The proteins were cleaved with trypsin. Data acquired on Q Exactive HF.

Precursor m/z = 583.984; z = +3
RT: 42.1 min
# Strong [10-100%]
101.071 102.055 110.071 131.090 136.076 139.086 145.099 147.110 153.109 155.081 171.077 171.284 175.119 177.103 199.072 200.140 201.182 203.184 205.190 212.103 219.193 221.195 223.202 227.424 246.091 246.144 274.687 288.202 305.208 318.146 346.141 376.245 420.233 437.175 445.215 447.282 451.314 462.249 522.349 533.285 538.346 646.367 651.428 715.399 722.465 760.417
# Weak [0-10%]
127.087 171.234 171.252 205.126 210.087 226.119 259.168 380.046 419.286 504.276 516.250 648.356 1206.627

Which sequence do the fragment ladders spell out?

Taking the precursor at m/z 583.984 with its charge of 3+, we get a neutral mass of 1748.930 Da.

y ions: C-terminus first, starting mass water plus a proton (19.018):
y1 175.119: +156.101 = R
y2 288.202: +113.083 = L/I
y? 462.249: +174.047 = maybe S + S
y? 533.285: +71.036 = A
y? 646.367: +113.082 = L/I
y? 760.417: +114.050 = N
y? 1206.627: +446.210 = an unassigned stretch
What is left from the last y ion to MH+: 543.31 = an unassigned stretch

The b ions, taken from the N-terminus, build up from a proton (1.007):
b1 376.245: +375.238 = A with the terminal +304.21
b2 447.282: +71.037 = A
b? 715.399: +268.117 = a gap consistent with H + M

From b 447.282, y 1206.627 and the neutral mass: 97.04 = P
From b 715.399, y 1206.627 and the neutral mass: 171.08 = a gap consistent with G + N
From b 715.399, y 760.417 and the neutral mass: 275.13 = a gap consistent with F + Q

From these steps alone: (itraq8)-AAP<gap 171.08><gap 275.13>NLA<gap 174.047>LR. Mass does not tell L from I, so L stands for either.

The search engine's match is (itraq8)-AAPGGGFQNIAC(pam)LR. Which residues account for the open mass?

171.08 Da is GGG, whose residues add up to 171.064.
275.13 Da is FQ, whose residues add up to 275.127.
174.047 Da is C(pam), whose residues add up to 174.046.
Total: 1748.930 Da calculated, 1748.930 Da from the precursor.

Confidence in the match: 0.90
Identified fragments:
447.282  b2+
376.245  b1+
533.285  y4+
175.119  y1+
715.399  b6+
760.417  y6+
101.071  imm Q
445.215  y3-NH3+
646.367  y5+
462.249  y3+
212.103  internal PGG
288.202  y2+
226.119  internal APG
419.286  a2+
1206.627  y11+
516.250  y4-NH3+